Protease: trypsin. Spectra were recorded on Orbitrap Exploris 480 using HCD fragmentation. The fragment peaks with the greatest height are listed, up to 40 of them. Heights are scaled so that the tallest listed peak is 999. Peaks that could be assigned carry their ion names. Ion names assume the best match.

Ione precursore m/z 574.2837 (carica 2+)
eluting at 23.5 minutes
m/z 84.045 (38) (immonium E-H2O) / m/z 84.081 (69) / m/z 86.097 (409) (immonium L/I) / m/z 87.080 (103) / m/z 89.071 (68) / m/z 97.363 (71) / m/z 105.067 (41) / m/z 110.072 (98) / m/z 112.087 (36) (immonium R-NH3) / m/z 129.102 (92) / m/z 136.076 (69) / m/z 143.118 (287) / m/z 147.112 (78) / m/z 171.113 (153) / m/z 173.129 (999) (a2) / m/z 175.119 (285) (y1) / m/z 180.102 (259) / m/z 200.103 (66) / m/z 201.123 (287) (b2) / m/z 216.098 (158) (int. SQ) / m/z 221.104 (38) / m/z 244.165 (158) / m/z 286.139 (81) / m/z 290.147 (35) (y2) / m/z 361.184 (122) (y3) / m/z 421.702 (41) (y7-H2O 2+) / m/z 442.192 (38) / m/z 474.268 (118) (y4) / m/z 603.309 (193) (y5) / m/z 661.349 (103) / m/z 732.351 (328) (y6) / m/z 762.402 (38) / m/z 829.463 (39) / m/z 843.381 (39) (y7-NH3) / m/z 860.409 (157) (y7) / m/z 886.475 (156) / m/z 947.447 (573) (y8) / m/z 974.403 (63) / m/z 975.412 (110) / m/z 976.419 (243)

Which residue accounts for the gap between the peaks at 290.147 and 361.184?
Spacing 71.037 -> alanine (A), residue mass 71.037.

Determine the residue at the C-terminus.
Arginine (R)

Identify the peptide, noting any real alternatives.
SLSQEELADR
Probability correct: 99%
Could also be: none found

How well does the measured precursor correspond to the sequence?
Calculated m/z 574.2831 implies an error of +1.0 ppm.

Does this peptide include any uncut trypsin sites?
Zero missed sites.

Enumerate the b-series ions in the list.
b2.

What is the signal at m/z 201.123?
m/z 201.123 represents b2, namely the first 2 residues (SL), charge 1+.